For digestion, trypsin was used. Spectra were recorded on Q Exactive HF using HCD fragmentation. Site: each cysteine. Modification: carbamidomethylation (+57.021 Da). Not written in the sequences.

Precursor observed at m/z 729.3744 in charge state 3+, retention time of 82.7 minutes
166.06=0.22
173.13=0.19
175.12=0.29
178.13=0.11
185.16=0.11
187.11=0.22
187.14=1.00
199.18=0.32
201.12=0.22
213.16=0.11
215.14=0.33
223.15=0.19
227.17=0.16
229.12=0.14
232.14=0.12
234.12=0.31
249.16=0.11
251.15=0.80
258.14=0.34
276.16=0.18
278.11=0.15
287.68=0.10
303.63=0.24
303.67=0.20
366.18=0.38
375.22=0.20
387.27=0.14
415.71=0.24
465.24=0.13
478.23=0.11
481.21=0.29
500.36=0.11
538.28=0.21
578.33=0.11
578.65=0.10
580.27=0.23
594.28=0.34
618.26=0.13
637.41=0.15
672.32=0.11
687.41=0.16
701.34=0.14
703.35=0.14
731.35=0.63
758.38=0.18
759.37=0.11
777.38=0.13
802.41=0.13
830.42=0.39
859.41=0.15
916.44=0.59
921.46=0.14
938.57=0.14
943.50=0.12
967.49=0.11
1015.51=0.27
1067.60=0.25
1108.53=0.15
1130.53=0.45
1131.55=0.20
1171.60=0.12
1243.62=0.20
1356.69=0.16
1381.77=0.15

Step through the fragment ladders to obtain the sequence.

Precursor m/z = 729.3744, charge = 3+, neutral mass = 2185.101 Da.

y fragments, read from the C-terminus, starting with one water and one proton (19.018):
y2 276.16: +257.14 = a gap (could be E + K, or R + T, in either order)
y3 375.22: +99.06 = V
y4 538.28: +163.06 = Y
y5 701.34: +163.06 = Y
y6 758.38: +57.04 = G
y7 859.41: +101.03 = T
y8 916.44: +57.03 = G
y9 1015.51: +99.07 = V
y10 1130.53: +115.02 = D
y11 1243.62: +113.09 = L/I
y12 1356.69: +113.07 = L/I
Last y -> MH+ (whole peptide): 829.42 = a stretch that the mass alone does not identify

b series (read from the N-terminus; start 1.007, a proton):
b2 251.15: +250.14 = a gap (could be H + L/I, in either order)
b3 366.18: +115.03 = D
b4 465.24: +99.06 = V
b5 594.28: +129.04 = E
b6 731.35: +137.07 = H
b7 830.42: +99.07 = V
b8 943.50: +113.08 = L/I
b10 1171.60: +228.10 = a gap (could be D + L/I, or E + V, or M + P, or N + N, in either order)

From these steps alone: [250.14 Da]DVEHVLLDVGTGYYV[257.14 Da]. I and L are not distinguished.

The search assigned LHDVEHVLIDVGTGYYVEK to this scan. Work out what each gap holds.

LH weighs 250.143, for the gap of 250.14.
EK weighs 257.138, for the gap of 257.14.
Total: 2185.106 Da calculated, 2185.101 Da from the precursor.

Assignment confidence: 0.99
Marked peaks:
* 185.16 = VL-CO internal
* 199.18 = LI-CO internal
* 201.12 = VE-CO internal
* 213.16 = VL internal
* 223.15 = a2
* 227.17 = LI internal
* 229.12 = VE internal
* 251.15 = b2
* 258.14 = y2-H2O
* 276.16 = y2
* 366.18 = b3
* 375.22 = y3
* 415.71 = b7++
* 465.24 = b4
* 481.21 = HDVE internal
* 538.28 = y4
* 594.28 = b5
* 701.34 = y5
* 703.35 = a6
* 731.35 = b6
* 758.38 = y6
* 802.41 = a7
* 830.42 = b7
* 859.41 = y7
* 916.44 = y8
* 943.50 = b8
* 1015.51 = y9
* 1130.53 = y10
* 1171.60 = b10
* 1243.62 = y11
* 1356.69 = y12